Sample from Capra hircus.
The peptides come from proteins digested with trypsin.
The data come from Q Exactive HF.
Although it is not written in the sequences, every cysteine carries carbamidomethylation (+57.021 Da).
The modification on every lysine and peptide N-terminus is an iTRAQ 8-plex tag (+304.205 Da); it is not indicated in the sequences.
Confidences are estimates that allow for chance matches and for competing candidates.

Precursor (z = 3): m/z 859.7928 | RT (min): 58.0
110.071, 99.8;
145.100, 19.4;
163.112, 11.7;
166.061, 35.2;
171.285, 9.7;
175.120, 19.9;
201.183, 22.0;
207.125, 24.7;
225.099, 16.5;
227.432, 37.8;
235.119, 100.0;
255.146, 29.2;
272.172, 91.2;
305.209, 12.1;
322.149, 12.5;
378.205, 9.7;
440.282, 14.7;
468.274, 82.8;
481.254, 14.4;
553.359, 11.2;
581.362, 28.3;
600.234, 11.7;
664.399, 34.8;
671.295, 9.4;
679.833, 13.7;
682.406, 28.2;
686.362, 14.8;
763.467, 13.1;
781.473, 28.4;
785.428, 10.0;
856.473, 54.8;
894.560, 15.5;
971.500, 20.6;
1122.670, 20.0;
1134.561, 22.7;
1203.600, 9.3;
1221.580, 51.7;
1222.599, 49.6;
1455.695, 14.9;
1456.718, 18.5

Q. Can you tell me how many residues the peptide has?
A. The peptide has 19 residues.

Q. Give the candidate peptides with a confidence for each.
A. YITVLLDPHSYDAVVWEPR (prob. 99%)

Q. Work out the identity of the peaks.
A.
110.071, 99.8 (H immonium);
145.100, 19.4 (unknown);
163.112, 11.7 (unknown);
166.061, 35.2 (unknown);
171.285, 9.7 (unknown);
175.120, 19.9 (y1);
201.183, 22.0 (unknown);
207.125, 24.7 (int(PH-CO));
225.099, 16.5 (int(HS));
227.432, 37.8 (unknown);
235.119, 100.0 (int(PH));
255.146, 29.2 (y2-NH3);
272.172, 91.2 (y2);
305.209, 12.1 (unknown);
322.149, 12.5 (int(PHS));
378.205, 9.7 (unknown);
440.282, 14.7 (a1);
468.274, 82.8 (b1);
481.254, 14.4 (unknown);
553.359, 11.2 (a2);
581.362, 28.3 (b2);
600.234, 11.7 (unknown);
664.399, 34.8 (b3-H2O);
671.295, 9.4 (unknown);
679.833, 13.7 (y11++);
682.406, 28.2 (b3);
686.362, 14.8 (y5);
763.467, 13.1 (b4-H2O);
781.473, 28.4 (b4);
785.428, 10.0 (y6);
856.473, 54.8 (y7);
894.560, 15.5 (b5);
971.500, 20.6 (y8);
1122.670, 20.0 (b7);
1134.561, 22.7 (y9);
1203.600, 9.3 (y10-H2O);
1221.580, 51.7 (y10);
1222.599, 49.6 (unknown);
1455.695, 14.9 (y12);
1456.718, 18.5 (unknown)